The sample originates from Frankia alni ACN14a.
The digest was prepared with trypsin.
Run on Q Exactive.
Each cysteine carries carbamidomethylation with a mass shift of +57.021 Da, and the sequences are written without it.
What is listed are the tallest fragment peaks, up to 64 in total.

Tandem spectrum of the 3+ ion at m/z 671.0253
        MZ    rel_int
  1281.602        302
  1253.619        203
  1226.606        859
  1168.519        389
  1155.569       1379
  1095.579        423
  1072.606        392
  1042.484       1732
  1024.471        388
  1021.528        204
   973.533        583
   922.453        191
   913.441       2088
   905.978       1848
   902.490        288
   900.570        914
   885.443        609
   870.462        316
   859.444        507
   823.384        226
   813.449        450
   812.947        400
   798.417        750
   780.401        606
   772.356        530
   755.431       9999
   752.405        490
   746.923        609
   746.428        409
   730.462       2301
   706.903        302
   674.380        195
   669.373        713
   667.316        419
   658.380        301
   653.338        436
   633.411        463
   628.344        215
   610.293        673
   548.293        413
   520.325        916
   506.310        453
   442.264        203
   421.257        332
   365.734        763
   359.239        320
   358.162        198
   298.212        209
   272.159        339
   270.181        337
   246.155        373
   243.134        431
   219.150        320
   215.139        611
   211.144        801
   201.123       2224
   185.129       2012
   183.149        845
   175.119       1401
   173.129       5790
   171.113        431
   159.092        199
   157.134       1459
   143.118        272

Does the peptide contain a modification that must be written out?
No reportable modification.

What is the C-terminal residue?
Arginine [R].

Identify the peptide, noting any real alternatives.
SLADDPPRSGDGLPLVFVR [99%]

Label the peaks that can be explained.
y1+ 175.12; y3+ 421.26; y4+ 520.33; y5+ 633.41; y6+ 730.46; y6++ 365.73; y8+ 900.57; y10+ 1072.61; y12++ 658.38; y13++ 706.90; y14++ 755.43; y15++ 812.95; y16++ 870.46; y17++ 905.98; b2+ 201.12; b3+ 272.16; b12+ 1168.52; b13+ 1281.60; y14-H2O++ 746.43; y14-NH3++ 746.92; a2+ 173.13; a13+ 1253.62; GL-CO internal 143.12; GL internal 171.11; LP-CO internal 183.15; LP internal 211.14; PPRSGD internal 610.29; y15++ 13C 813.45
Likely interfering peptide: IALEDEYFIAR (2+), giving b2+ 185.13; y2+ 246.16; b3+ 298.21; y3+ 359.24; y4+ 506.31; y5+ 669.37; y6+ 798.42; y7+ 913.44; y8+ 1042.48; y9+ 1155.57; y10+ 1226.61